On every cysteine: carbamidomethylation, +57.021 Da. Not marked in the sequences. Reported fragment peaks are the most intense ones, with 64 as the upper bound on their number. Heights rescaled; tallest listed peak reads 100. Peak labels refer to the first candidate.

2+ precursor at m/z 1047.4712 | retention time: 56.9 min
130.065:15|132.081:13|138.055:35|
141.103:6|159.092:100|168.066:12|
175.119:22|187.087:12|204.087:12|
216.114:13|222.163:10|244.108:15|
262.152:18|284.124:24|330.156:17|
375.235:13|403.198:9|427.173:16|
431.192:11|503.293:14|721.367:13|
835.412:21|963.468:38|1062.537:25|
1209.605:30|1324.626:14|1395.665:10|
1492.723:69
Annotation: {"159.09": "immonium W", "175.12": "y1", "216.11": "GW-CO internal", "244.11": "GW internal", "262.15": "y2", "284.12": "PAD internal", "375.24": "y3", "431.19": "PADF internal", "503.29": "y4", "721.37": "y6", "835.41": "y7", "963.47": "y8", "1062.54": "y9", "1209.61": "y10", "1324.63": "y11", "1395.67": "y12", "1492.72": "y13"}
Shortlist:
1. GGGWDEPADFVQNSMQLSR	99%
Chemical formula: C89H132N26O31S
Monoisotopic mass: 2092.9273 Da
Share of listed intensity explained: 74%
Backbone bonds with an ion: 12 of 18
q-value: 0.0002
Order not fixed by the main ion series: G1-E6, S14-M15

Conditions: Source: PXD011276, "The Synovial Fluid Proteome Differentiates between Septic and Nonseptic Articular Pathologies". Sample from Equus caballus. The study profiles the equine synovial fluid proteome to find protein markers that separate septic from non-septic joint disease, and osteoarthritis from osteochondrosis. Synovial fluid from clinically diagnosed horses and from healthy abattoir joints was compared by label-free quantitative proteomics. The runs here cover the healthy, osteoarthritis and osteochondrosis groups. Sample details: material: synovial fluid; health: healthy; collection: post mortem, abattoir; extract: ProteoMiner low-abundance protein enrichment, on-bead tryptic digest. The sample was digested using trypsin. Which instrument? Q Exactive.